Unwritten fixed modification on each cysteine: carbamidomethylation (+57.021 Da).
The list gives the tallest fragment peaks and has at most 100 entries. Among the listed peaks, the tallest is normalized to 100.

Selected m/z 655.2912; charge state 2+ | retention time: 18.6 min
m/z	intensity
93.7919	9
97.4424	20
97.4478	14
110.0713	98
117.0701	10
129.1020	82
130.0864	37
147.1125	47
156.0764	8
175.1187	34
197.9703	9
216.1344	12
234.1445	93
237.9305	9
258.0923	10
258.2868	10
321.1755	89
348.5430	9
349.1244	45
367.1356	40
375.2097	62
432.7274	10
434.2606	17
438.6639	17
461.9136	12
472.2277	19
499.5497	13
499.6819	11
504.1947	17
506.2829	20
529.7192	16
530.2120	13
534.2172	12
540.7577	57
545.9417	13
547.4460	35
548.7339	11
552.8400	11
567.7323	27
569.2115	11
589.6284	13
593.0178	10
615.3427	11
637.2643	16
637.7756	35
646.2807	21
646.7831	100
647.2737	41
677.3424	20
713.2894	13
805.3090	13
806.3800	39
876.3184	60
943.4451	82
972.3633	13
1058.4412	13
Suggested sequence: N(+0.98)NHHEENISSK (confidence 50%) / NN(+0.98)HHEENISSK (confidence 45%)
The site of the modification is ambiguous.
Protein match: Spectrin alpha chain, non-erythrocytic 1 (Sptan1, P16546)
Residues: 1940-1950
Taxon: Mus musculus
Observed mass: 1308.568 Da
What each peak is (first sequence): y1 (147.11); y2 (234.14); y3 (321.18); y4 (434.26); y6 (677.34); y7 (806.38); y8 (943.45); y8^2+ (472.23); y9^2+ (540.76); b3 (367.14); b4 (504.19); b7 (876.32); b7^2+ (438.66); y1-H2O (129.10); y1-NH3 (130.09); y2-H2O (216.13); b3-H2O (349.12); b9-H2O^2+ (529.72); b9-NH3^2+ (530.21); prec-H2O^2+ (646.28); prec-NH3^2+ (646.78); immonium H (110.07)

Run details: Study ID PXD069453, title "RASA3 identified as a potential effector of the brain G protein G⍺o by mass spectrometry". This one is from Mus musculus. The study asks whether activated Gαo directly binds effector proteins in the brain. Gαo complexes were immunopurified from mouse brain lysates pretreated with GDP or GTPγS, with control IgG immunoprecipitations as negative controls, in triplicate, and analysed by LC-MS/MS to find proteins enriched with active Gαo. Recorded for this sample: material: whole brain lysate immunoprecipitate; treatment: anti-Gαo IP, GDP; dose: 100 µM nucleotide; extract: gel plug in-gel tryptic digest. Digestion was done with trypsin. Instrument used: Q Exactive Plus. Fragmentation used: HCD.